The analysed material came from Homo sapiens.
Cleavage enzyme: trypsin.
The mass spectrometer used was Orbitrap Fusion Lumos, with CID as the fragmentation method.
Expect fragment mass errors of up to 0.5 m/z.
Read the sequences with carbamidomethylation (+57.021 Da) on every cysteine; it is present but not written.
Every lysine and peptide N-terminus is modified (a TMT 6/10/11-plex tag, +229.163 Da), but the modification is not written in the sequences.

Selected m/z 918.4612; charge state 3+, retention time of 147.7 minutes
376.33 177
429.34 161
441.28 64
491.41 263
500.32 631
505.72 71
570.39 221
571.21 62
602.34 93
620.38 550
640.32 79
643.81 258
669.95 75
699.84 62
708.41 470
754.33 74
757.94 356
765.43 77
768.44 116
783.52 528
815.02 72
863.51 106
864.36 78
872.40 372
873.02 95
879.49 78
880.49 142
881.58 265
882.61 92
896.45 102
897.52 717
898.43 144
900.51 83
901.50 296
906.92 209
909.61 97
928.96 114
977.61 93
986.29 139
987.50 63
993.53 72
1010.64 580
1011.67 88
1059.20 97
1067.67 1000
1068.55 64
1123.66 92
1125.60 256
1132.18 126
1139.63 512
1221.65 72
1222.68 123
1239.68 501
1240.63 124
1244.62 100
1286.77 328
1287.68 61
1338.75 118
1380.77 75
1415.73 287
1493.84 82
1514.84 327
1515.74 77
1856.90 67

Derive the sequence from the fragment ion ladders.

Precursor at m/z 918.4612 and 3+, hence neutral mass 2752.362 Da.

The y ions, taken from the C-terminus, build up from water plus a proton (19.018):
y1 376.33: +357.31 = K(+229.16)
y2 491.41: +115.08 = D
y3 620.38: +128.97 = E
y4 783.52: +163.14 = Y
y5 897.52: +114.00 = N
y7 1125.60: +228.08 = a gap, perhaps D + L/I, or E + V, or M + P, or N + N
y8 1239.68: +114.08 = N
y9 1338.75: +99.07 = V
Remaining mass between the last y ion and MH+: 1414.62 = residues left unassigned

b series, read from the N-terminus, starting from a proton (1.007):
b2 429.34: +428.33 = a gap, perhaps A + Q, after taking off the terminal +229.16
b3 500.32: +70.98 = A
b 768.44: +268.12 = a gap, perhaps H + M
b 881.58: +113.14 = L/I
b 1139.63: +258.05 = tentatively E + E
b 1286.77: +147.14 = F
b 1415.73: +128.96 = E
b 1514.84: +99.11 = V
b 1856.90: +342.06 = a gap, perhaps R + W

Putting the steps together: [gap 428.33]A[gap 268.12]L[gap 258.05]FEVN[gap 228.08]NYEDK. This is not a full sequence. L = Leu or Ile.

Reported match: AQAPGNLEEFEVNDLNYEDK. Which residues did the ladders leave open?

(tmt)-AQ accounts for the 428.33 gap (calc. 428.259).
PGN accounts for the 268.12 gap (calc. 268.117).
EE accounts for the 258.05 gap (calc. 258.085).
DL accounts for the 228.08 gap (calc. 228.111).
Peptide mass: 2752.360 Da (calculated).

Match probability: 99%
Assignments: 376.33 is y1, 429.34 is b2, 441.28 is b7^2+, 491.41 is y2, 500.32 is b3, 570.39 is b9^2+, 602.34 is y3-H2O, 620.38 is y3, 643.81 is b10^2+, 669.95 is y9^2+, 708.41 is b11^2+, 757.94 is b12^2+, 765.43 is y4-H2O, 768.44 is b6, 783.52 is y4, 815.02 is b13^2+, 872.40 is y12^2+ or b14^2+, 879.49 is y5-H2O, 880.49 is y5-NH3, 881.58 is b7, 882.61 is b7 isotope, 897.52 is y5, 898.43 is y5 isotope, 928.96 is b15^2+, 986.29 is b16^2+, 1010.64 is y6 or b8, 1067.67 is b17^2+, 1125.60 is y7, 1132.18 is b18^2+, 1139.63 is b9, 1221.65 is y8-H2O, 1222.68 is y8-NH3, 1239.68 is y8, 1240.63 is y8 isotope, 1286.77 is b10, 1287.68 is b10 isotope, 1338.75 is y9, 1415.73 is b11, 1514.84 is b12, 1515.74 is b12 isotope, 1856.90 is b15